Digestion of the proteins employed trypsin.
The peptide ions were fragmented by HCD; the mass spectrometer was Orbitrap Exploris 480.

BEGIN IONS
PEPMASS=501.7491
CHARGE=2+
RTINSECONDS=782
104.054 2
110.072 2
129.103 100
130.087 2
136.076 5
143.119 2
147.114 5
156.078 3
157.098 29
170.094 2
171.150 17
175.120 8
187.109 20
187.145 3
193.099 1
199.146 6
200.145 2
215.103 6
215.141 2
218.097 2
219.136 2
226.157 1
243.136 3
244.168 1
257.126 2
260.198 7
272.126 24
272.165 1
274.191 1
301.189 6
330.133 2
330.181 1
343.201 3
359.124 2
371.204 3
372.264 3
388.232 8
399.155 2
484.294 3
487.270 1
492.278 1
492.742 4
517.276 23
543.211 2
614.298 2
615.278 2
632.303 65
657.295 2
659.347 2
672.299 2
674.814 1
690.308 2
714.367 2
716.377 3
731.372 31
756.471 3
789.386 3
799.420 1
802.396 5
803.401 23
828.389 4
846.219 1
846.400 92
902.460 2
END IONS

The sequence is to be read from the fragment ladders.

Neutral mass 1001.484 Da (precursor m/z 501.7491, 2+).

y series, read from the C-terminus, beginning at water plus a proton (19.018):
y1 175.120: +156.102 = R
y2 274.191: +99.071 = V
y3 388.232: +114.041 = N
y4 517.276: +129.044 = E
y5 632.303: +115.027 = D
y6 731.372: +99.069 = V
y7 846.400: +115.028 = D
From the last y ion up to MH+: 156.09 = tentatively R, or G + V, order unknown

b series from the N-terminal end, starting value H+ (1.007):
b? 157.098: +156.091 = tentatively R, or G + V, order unknown
b? 272.126: +115.028 = D

These singly charged ions give only part of the sequence: [156.091]DVDENVR.

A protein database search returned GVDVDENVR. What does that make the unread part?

GV weighs 156.090, for the gap of 156.091.
Whole peptide: calculated 1001.478 Da, measured 1001.484.

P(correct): 99%
Assigned peaks:
129.103: a(2)
157.098: b(2)
175.120: y(1)
187.109: VD-CO internal
215.103: VD internal
272.126: b(3)
274.191: y(2)
330.133: DVD internal
359.124: DEN internal
371.204: y(3)-NH3
388.232: y(3)
492.742: p-H2O++
517.276: y(4)
614.298: y(5)-H2O
615.278: y(5)-NH3
632.303: y(5)
731.372: y(6)
846.400: y(7)